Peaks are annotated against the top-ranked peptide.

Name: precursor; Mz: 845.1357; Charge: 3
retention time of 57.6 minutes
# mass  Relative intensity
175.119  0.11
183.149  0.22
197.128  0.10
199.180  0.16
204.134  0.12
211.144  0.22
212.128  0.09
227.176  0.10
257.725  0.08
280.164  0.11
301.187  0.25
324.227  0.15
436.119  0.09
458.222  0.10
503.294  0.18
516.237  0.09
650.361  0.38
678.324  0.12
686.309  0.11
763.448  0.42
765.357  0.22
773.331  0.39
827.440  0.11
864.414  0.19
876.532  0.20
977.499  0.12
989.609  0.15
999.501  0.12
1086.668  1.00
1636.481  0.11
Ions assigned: {"y1 +R": 175.119, "y4 +QVT": 503.294, "y5 +F": 650.361, "y6 +I": 763.448, "y7 +I": 876.532, "y8 +L": 989.609, "y9 +P": 1086.668, "b2 +LI": 227.176, "b3 +P": 324.227, "b8": 827.440, "b10 +GD": 999.501, "a2": 199.180, "int(IP-CO)": 183.149, "int(IP)": 211.144}
Peptide call: LIPTVDTSGDISTFPLIIFQVTR
Est. probability: 99%
Modified residues: none; Molecular formula: C117H189N27O35; Calculated monoisotopic mass: 2532.3839 Da; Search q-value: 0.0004; Order not fixed by the main ion series: T4-S8, G9-D10, I11-F14, Q20-T22

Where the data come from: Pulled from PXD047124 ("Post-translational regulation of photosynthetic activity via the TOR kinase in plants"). Taxon: Nicotiana benthamiana. Sample conditions: material: leaf; treatment: biotin labelling; extract: streptavidin enrichment of biotinylated proteins. Protein cleavage by trypsin. Instrument and fragmentation method: Q Exactive, HCD.